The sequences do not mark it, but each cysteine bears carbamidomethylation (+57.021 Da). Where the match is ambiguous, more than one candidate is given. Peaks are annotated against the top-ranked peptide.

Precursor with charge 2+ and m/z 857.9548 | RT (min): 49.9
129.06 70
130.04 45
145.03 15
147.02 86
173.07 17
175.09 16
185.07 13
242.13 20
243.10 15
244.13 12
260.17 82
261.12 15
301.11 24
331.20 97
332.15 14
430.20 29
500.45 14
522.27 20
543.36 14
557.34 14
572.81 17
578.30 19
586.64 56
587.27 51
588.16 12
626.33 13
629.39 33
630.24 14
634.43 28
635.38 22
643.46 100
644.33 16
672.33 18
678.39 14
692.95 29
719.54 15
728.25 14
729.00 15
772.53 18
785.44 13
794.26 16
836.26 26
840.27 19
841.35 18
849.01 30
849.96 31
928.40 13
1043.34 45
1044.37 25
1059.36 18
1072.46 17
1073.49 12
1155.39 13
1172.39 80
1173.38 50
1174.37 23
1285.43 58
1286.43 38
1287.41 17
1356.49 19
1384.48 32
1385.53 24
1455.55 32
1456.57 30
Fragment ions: 147.02 [y1 +K]; 260.17 [y2 +L]; 331.20 [y3 +A]; 430.20 [y4 +V]; 543.36 [y5 +L]; 672.33 [y6 +E]; 1072.46 [y9 +RED]; 173.07 [b2 +TA]; 301.11 [b3 +Q]; 928.40 [b8]; 1043.34 [b9 +D]; 522.27 [b9²⁺]; 1172.39 [b10 +E]; 586.64 [b10²⁺]; 1285.43 [b11 +L]; 1384.48 [b12 +V]; 692.95 [b12²⁺]; 1455.55 [b13 +A]; 728.25 [b13²⁺]; 129.06 [y1-H2O]; 242.13 [y2-H2O]; 626.33 [b6-NH3]; 1155.39 [b10-NH3]; 145.03 [a2]; 643.46 [b11²⁺ or b6]; 849.01 [precursor-H2O²⁺]; 1044.37 [b9 13C]; 1073.49 [y9 13C]; 1173.38 [b10 13C]; 1286.43 [b11 13C]; 1385.53 [b12 13C]; 1456.57 [b13 13C]
Hits: {"TAQLNDREDELVALK": "high, 99%"}
Molecular formula: C72H123N21O27 | Mass error: +3.1 ppm | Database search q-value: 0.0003 | Species: Exaiptasia diaphana | Observed mass: 1713.895 Da | Residues the ladder does not order: T1-A2, L4-D6, R7-E8

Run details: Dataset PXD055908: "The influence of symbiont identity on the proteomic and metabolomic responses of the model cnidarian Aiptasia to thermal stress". Sample source (organism): Exaiptasia diaphana. Sample details: material: host tissue fraction (symbionts removed). Cleavage enzyme: trypsin. Tandem mass spectra were obtained on Orbitrap Fusion Lumos by means of HCD fragmentation. Low-resolution MS/MS; allow 0.5 m/z on fragment masses.